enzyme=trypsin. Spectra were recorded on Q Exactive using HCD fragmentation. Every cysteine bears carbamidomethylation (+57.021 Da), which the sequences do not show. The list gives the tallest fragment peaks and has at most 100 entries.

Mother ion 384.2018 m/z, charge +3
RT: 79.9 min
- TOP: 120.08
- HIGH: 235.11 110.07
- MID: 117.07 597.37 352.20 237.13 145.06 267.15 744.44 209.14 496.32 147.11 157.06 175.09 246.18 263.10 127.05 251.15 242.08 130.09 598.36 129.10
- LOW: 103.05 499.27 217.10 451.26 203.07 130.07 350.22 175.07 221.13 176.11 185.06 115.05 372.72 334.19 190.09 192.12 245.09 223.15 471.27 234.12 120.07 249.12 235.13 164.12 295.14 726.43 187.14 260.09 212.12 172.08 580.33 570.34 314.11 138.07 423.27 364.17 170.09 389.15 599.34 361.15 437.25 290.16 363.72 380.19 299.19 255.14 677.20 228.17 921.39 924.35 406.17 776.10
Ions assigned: imm H = 110.07 | a2 = 117.07 | imm F = 120.08 | b2-H2O = 127.05 | y1-H2O = 129.10 | y1-NH3 = 130.09 | b2 = 145.06 | y1 = 147.11 | int. SD-CO = 175.07 | int. SD-H2O = 185.06 | y3 2+ = 192.12 | int. SD = 203.07 | int. HV-CO = 209.14 | int. FT-CO = 221.13 | int. LH-CO = 223.15 | y2-H2O = 228.17 | int. DF-CO = 235.11 | int. HV = 237.13 | b3-H2O = 242.08 | y2 = 246.18 | int. FT = 249.12 | int. LH = 251.15 | b3 = 260.09 | int. DF = 263.10 | int. FF-CO = 267.15 | int. FF = 295.14 | y5 2+ = 299.19 | int. TLH-H2O = 334.19 | int. LHV = 350.22 | int. TLH = 352.20 | y6-H2O 2+ = 363.72 | y6 2+ = 372.72 | b4-H2O = 389.15 | int. TLHV = 451.26 | y4 = 496.32 | int. FTLH = 499.27 | y5 = 597.37 | y6-H2O = 726.43 | y6 = 744.44
Peptide call: GSDFFTLHVK
Assignment confidence: 99%
Modified residues: none
Calculated mass: 1149.5819 Da
Mass error: +1.5 ppm
Cleavages seen: 8 of 9
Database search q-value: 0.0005
Neutral mass: 1149.584 Da
Residues the ladder does not order: G1-S2